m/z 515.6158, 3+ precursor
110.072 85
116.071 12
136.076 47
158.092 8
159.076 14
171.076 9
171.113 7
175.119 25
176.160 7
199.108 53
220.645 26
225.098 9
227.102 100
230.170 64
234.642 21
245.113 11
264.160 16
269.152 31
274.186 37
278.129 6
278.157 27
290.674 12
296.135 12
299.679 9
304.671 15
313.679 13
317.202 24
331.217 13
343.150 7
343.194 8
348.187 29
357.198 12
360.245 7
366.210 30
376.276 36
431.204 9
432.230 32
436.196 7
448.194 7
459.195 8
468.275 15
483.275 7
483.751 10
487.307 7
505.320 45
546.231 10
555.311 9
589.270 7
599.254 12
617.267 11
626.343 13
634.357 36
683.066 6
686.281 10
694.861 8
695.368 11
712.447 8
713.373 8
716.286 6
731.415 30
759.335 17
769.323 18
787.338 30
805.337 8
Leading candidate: (tmt)-THSASTPEEK(tmt)
Estimated confidence: 0.99
Mods: a TMT 6/10/11-plex tag on the N-terminus and a TMT 6/10/11-plex tag on K10
Chemical formula: C60[13C]8H111N15[15N]2O23
Precursor mass error: +0.5 ppm
Share of listed intensity explained: 45%
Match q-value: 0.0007
Precursor neutral mass: 1543.826 Da
Termini: one end was not made by the enzyme
Fragment ions: 110.07 Imm-H | 230.17 whole tag | 234.64 b2^2 | 269.15 b3-18^2 | 278.16 b3^2 | 296.14 internal HSA | 304.67 b4-18^2 | 313.68 b4^2 | 331.22 b1 | 348.19 b5-18^2 | 357.20 b5^2 | 366.21 y4^2 | 376.28 y1 | 468.28 b2 | 487.31 y2-18 | 505.32 y2 | 555.31 b3 | 626.34 b4 | 634.36 y3 | 695.37 b5-18 | 713.37 b5 | 731.42 y4

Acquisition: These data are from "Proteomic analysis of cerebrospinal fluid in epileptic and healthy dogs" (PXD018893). Species: Canis lupus familiaris. Recorded for this sample: material: cerebrospinal fluid. The peptides come from proteins digested with trypsin. Data were collected on Q Exactive Plus.